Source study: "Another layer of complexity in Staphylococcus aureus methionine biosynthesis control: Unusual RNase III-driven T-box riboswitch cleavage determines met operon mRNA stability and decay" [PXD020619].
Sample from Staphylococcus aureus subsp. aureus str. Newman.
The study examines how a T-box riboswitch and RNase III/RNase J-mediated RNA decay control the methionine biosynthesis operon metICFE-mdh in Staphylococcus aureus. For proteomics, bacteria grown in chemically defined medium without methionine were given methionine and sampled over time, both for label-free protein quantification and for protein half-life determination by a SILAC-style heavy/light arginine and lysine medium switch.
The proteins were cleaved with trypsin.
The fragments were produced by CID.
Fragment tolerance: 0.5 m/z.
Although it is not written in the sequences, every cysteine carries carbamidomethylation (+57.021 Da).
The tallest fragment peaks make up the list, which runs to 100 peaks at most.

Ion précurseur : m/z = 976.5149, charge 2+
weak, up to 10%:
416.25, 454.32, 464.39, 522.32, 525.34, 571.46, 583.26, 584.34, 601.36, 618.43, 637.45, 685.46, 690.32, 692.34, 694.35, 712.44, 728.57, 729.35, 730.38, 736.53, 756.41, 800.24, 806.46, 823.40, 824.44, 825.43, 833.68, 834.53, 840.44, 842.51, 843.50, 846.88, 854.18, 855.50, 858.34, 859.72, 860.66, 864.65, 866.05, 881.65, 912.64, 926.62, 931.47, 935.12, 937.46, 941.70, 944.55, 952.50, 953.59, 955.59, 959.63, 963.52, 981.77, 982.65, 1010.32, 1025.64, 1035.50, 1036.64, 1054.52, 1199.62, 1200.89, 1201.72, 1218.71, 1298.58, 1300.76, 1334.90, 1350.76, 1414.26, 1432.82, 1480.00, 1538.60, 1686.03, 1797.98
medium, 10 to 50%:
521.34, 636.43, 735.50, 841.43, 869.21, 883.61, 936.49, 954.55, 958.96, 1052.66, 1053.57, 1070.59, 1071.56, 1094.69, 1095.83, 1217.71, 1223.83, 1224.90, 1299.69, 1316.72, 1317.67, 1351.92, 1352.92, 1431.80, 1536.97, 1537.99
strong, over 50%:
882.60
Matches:
* TNAEGQQEIVFVDGPVIK(+8.01), 0.99
PTMs: a heavy SILAC label on K18
Calculated monoisotopic mass: 1951.0142 Da
Explained intensity: 78%
Bond coverage: 13 of 17
Protein: Uncharacterized protein SAV1409 (SAV1409, Q99U78)
Protein's organism: Staphylococcus aureus
Neutral mass: 1951.015 Da
Order not fixed by the main ion series: T1-N2, A3-E4, P15-I17
Peaks accounted for:
416.25 → b4+
464.39 → y4+
521.34 → y5+
522.32 → y5+ isotope
583.26 → b6-H2O+
584.34 → b6-NH3+
601.36 → b6+
618.43 → y6-H2O+
636.43 → y6+
637.45 → y6+ isotope
712.44 → b7-NH3+
729.35 → b7+
735.50 → y7+
736.53 → y7+ isotope
840.44 → b8-H2O+
841.43 → b8-NH3+
842.51 → b8-NH3+ isotope
858.34 → b8+
864.65 → y8-H2O+
869.21 → y16++
882.60 → y8+
883.61 → y8+ isotope
953.59 → b9-H2O+
954.55 → b9-NH3+
955.59 → b9-NH3+ isotope
981.77 → y9+
982.65 → y9+ isotope
1052.66 → b10-H2O+
1053.57 → b10-NH3+
1054.52 → b10-NH3+ isotope
1070.59 → b10+
1071.56 → b10+ isotope
1094.69 → y10+
1095.83 → y10+ isotope
1199.62 → b11-H2O+
1217.71 → b11+
1218.71 → b11+ isotope
1223.83 → y11+
1224.90 → y11+ isotope
1299.69 → b12-NH3+
1300.76 → b12-NH3+ isotope
1316.72 → b12+
1317.67 → b12+ isotope
1334.90 → y12-NH3+
1351.92 → y12+
1352.92 → y12+ isotope
1431.80 → b13+
1432.82 → b13+ isotope
1480.00 → y13+
1536.97 → y14+
1537.99 → y14+ isotope
1797.98 → b17+